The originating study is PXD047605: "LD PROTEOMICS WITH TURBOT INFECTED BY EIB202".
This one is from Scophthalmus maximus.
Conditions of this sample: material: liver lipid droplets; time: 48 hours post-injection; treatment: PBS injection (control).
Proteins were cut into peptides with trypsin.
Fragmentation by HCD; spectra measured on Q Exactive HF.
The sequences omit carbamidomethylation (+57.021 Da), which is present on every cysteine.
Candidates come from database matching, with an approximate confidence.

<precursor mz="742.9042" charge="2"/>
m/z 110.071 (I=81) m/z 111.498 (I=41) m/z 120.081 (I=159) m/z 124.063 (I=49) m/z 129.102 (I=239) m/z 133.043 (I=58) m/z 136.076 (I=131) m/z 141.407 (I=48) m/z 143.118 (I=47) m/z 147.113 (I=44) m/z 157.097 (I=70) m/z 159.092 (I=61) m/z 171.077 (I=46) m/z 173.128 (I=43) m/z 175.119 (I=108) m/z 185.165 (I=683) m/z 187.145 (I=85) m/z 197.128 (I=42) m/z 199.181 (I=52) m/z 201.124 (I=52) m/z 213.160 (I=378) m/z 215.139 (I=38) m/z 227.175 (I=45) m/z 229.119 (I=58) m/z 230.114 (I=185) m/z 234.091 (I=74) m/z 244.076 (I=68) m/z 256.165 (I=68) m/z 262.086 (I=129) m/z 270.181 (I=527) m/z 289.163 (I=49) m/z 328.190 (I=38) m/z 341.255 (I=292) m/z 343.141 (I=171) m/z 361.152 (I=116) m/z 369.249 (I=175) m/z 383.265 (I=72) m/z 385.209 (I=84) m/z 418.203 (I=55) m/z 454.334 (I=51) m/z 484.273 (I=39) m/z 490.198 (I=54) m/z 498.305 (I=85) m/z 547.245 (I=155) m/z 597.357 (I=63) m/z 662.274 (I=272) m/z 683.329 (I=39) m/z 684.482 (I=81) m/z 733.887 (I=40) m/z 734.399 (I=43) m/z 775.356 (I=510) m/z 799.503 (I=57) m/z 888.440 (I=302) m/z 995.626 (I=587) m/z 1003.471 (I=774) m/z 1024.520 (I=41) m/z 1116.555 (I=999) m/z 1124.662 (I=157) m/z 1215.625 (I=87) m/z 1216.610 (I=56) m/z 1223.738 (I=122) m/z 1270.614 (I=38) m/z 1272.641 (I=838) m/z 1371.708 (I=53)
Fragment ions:
- 175.119: y1
- 289.163: y2
- 418.203: y3
- 547.245: y4
- 662.274: y5
- 775.356: y6
- 888.440: y7
- 1003.471: y8
- 1116.555: y9
- 1215.625: y10
- 1272.641: y11
- 1371.708: y12
- 213.160: b2
- 270.181: b3
- 369.249: b4
- 597.357: b6
- 185.165: a2
- 341.255: a4
- 733.887: precursor-H2O 2+
- 129.102: int. VG-CO
- 157.097: int. VG
- 199.181: int. IL-CO
- 201.124: int. LD-CO
- 227.175: int. IL
- 229.119: int. LD
- 256.165: int. VGV
- 385.209: int. GVLD
Candidate: LVGVLDILDEENR, confident
Mods: none; Chemical formula: C64H109N17O23; Monoisotopic mass: 1483.7882 Da; Share of listed intensity explained: 68%; Backbone bonds with an ion: 12 of 12; Residues whose order the peaks leave open: none